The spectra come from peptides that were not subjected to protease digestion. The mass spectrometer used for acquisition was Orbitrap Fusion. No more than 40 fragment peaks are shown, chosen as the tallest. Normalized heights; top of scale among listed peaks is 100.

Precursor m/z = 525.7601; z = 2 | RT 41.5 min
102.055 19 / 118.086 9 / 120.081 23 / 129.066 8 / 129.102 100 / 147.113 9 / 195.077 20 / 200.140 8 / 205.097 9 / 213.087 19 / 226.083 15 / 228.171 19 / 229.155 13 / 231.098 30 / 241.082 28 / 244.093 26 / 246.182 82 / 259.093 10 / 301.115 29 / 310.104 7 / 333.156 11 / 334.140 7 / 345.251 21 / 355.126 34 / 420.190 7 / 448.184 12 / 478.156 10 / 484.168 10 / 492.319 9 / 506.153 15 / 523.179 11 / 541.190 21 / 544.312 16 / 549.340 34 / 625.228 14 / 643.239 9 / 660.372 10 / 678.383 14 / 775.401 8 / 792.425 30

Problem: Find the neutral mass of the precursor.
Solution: M = (m/z − 1.00728) × 2 = 1049.506 Da.

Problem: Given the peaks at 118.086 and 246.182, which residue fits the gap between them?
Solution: Between the peaks lies a gap of 128.096, matching lysine (K), for which the residue mass is 128.095.

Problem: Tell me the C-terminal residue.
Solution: Valine [V].

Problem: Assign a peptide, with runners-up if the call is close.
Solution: EENEGFVKV (prob. 0.99)

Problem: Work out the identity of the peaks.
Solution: 118.09 [y(1)]; 246.18 [y(2)]; 345.25 [y(3)]; 492.32 [y(4)]; 549.34 [y(5)]; 678.38 [y(6)]; 792.43 [y(7)]; 259.09 [b(2)]; 228.17 [y(2)-H2O]; 229.16 [y(2)-NH3]; 660.37 [y(6)-H2O]; 775.40 [y(7)-NH3]; 241.08 [b(2)-H2O]; 355.13 [b(3)-H2O]; 484.17 [b(4)-H2O]; 541.19 [b(5)-H2O]; 102.06 [a(1)]; 231.10 [a(2)]; 205.10 [int(GF)]; 226.08 [int(EN-H2O)]; 244.09 [int(EN)]; 301.12 [int(NEG)]; 334.14 [int(EGF)]; 448.18 [int(NEGF)]; 120.08 [imm F]

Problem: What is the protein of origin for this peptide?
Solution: C-Jun-amino-terminal kinase-interacting protein 4 (SPAG9, O60271), residues 296 to 304.

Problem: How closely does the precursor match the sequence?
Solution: We calculate m/z 525.7587, so the error is +2.6 ppm.

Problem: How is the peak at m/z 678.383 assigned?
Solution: What appears at m/z 678.383 is y(6), namely the last 6 residues (EGFVKV), charge 1+.

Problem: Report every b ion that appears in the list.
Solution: b2.